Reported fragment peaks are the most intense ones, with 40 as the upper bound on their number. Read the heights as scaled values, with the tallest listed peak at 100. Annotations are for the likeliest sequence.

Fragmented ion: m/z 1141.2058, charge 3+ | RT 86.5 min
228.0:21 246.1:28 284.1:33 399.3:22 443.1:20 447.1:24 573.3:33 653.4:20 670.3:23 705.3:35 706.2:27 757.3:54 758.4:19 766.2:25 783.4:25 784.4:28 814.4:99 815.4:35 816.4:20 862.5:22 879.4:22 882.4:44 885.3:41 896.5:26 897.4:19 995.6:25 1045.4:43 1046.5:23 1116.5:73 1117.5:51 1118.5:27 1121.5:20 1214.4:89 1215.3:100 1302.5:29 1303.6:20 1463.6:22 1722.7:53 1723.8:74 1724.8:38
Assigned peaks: 246.1: y2 | 573.3: y5 | 757.3: y7 | 814.4: y8 | 885.3: y9 | 443.1: y9²⁺ | 1045.4: y10 | 1116.5: y11 | 1302.5: y13 | 1722.7: y16 | 1214.4: y22²⁺ | 783.4: b7 | 896.5: b8 | 995.6: b9 | 879.4: b8-NH3 | 758.4: y7+i | 815.4: y8+i | 1046.5: y10+i | 1117.5: y11+i | 1303.6: y13+i
Call: LNLLEEALVPGEYEEPYC(cam)SVAC(cam)AGPSPTEAR 90%
PTMs: carbamidomethylation on C18 and carbamidomethylation on C22
Elemental formula: C148H229N37O52S2
Calculated mass: 3420.5854 Da
Matched intensity: 56%
Bond coverage: 12 of 30
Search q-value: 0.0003
Protein: Carnosine synthase 1 (CARNS1, A5YM72)
Position in protein: 770-800
Taxon: Homo sapiens
Observed mass: 3420.596 Da

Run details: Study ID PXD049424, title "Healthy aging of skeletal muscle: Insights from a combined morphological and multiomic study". Species sampled: Homo sapiens. Digestion: trypsin. The measurements used Orbitrap Fusion Lumos as the mass spectrometer and HCD for fragmentation. Fragment masses are of low resolution, good to about 0.5 m/z.